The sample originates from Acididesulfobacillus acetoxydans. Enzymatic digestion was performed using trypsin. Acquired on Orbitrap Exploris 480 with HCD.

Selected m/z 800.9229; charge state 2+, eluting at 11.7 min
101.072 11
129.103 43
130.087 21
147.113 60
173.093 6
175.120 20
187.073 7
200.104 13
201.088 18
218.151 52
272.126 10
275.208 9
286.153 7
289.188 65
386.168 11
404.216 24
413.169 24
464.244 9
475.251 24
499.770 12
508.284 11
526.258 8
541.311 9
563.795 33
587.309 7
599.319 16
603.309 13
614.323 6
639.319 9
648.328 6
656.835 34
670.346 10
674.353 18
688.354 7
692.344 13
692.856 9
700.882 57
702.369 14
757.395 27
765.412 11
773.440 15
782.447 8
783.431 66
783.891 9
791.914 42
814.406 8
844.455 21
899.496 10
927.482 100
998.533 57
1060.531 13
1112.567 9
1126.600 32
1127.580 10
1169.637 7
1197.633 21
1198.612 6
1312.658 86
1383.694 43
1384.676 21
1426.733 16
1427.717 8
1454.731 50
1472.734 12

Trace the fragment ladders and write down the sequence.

The precursor, m/z 800.9229 with charge state 2+, has neutral mass 1599.831 Da.

y ladder (C-terminus first), start = water + proton (19.018):
y1 147.113: +128.095 = K
y2 218.151: +71.038 = A
y3 289.188: +71.037 = A
y4 404.216: +115.028 = D
y5 475.251: +71.035 = A
y6 603.309: +128.058 = Q
y7 674.353: +71.044 = A
y9 844.455: +170.102 = a gap (could be A + V, or G + L/I, in either order)
y11 1060.531: +216.076 = a gap (could be C + L/I, or D + T, or E + S, in either order)
What is left from the last y ion to MH+: 540.31 = a stretch of undetermined residues

Beginning at a proton (1.007), read the b ions from the N-terminus:
b2 201.088: +200.081 = a gap (could be A + E, or C + P, in either order)
b3 272.126: +71.038 = A
b5 541.311: +269.185 = a gap (could be L/I + R, in either order)
b7 757.395: +216.084 = a gap (could be C + L/I, or D + T, or E + S, in either order)
b8 814.406: +57.011 = G
b9 927.482: +113.076 = L/I
b10 998.533: +71.051 = A
b11 1126.600: +128.067 = Q
b12 1197.633: +71.033 = A
b13 1312.658: +115.025 = D
b14 1383.694: +71.036 = A
b15 1454.731: +71.037 = A
From the last b ion to the whole peptide (MH+ - H2O): 128.10 = K

These singly charged ions give only part of the sequence: {200.081}A{269.185}{216.084}GLAQADAAK. Each L may be isoleucine.

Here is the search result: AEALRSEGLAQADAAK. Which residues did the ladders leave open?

AE weighs 200.080, for the gap of 200.081.
LR weighs 269.185, for the gap of 269.185.
SE weighs 216.075, for the gap of 216.084.
Calculated mass 1599.822 Da; observed 1599.831 Da.

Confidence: 99%
Fragment matches: 147.113 [y1]; 218.151 [y2]; 289.188 [y3]; 404.216 [y4]; 475.251 [y5]; 603.309 [y6]; 674.353 [y7]; 844.455 [y9]; 1060.531 [y11]; 700.882 [y14^2]; 765.412 [y15^2]; 201.088 [b2]; 272.126 [b3]; 541.311 [b5]; 757.395 [b7]; 814.406 [b8]; 927.482 [b9]; 464.244 [b9^2]; 998.533 [b10]; 499.770 [b10^2]; 1126.600 [b11]; 563.795 [b11^2]; 1197.633 [b12]; 599.319 [b12^2]; 1312.658 [b13]; 656.835 [b13^2]; 1383.694 [b14]; 692.344 [b14^2]; 1454.731 [b15]; 129.103 [y1-H2O]; 130.087 [y1-NH3]; 1198.612 [y12-H2O]; 648.328 [b13-NH3^2]; 173.093 [a2]; 899.496 [a9]; 1169.637 [a12]; 1426.733 [a15]; 791.914 [prec-H2O^2]; 187.073 [EG internal]; 200.104 [AQ internal]; 386.168 [AQAD internal]; 101.072 [immonium Q]